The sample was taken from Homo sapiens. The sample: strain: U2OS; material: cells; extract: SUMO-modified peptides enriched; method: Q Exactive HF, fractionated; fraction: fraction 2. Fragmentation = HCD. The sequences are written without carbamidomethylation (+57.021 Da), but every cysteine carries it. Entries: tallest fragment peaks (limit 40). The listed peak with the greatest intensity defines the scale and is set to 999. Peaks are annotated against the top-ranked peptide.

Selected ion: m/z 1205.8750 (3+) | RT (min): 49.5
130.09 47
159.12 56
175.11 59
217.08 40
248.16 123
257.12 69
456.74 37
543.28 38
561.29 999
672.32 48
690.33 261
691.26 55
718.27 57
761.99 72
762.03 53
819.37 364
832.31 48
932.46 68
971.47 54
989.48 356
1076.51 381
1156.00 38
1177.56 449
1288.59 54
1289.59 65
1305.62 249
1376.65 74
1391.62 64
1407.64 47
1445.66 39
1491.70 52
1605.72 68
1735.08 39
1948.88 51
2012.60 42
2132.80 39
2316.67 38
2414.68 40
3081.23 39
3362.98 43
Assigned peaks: 248.16 [y2], 561.29 [y5], 690.33 [y6], 819.37 [y7], 932.46 [y8], 989.48 [y9], 1076.51 [y10], 1177.56 [y11], 1305.62 [y12], 1376.65 [y13], 1605.72 [y15], 1948.88 [y18], 130.09 [y1-NH3], 543.28 [y5-H2O], 672.32 [y6-H2O], 971.47 [y9-H2O], 1288.59 [y12-NH3], 217.08 [SE internal], 1289.59 [y12-NH3 M+1]
What it could be:
  ETLKEDSEFTKVEMDN(+0.98)LDNAQTSGIEEPSETK | 40%
  ETLKEDSEFTKVEMDNLDN(+0.98)AQTSGIEEPSETK | 30%
  ETLKEDSEFTKVEMDNLDNAQTSGIEEPSETK selected as M+1 | 15%
Protein match: Remodeling and spacing factor 1 (RSF1, Q96T23)